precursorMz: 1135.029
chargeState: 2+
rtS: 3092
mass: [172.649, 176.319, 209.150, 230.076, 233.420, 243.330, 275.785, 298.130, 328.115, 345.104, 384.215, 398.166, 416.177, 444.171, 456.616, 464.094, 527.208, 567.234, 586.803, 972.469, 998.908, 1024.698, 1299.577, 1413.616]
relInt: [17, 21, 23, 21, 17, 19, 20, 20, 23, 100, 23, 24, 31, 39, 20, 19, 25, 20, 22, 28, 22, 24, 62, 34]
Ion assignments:
230.08: b3
328.12: internal PDD
345.10: b4
416.18: a5
444.17: b5
972.47: y8
1299.58: y11
1413.62: y12
Candidates:
  DGGDVISLVNPDDYEGM[Dioxidation]TVLK - long shot

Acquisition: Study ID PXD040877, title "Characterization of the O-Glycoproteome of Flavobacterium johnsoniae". This one is from Flavobacterium johnsoniae UW101. Sample details: strain: UW101; extract: SDS-PAGE gel bands, trypsin digest. Digest: trypsin. Mass spectrometer used: Orbitrap Fusion Lumos.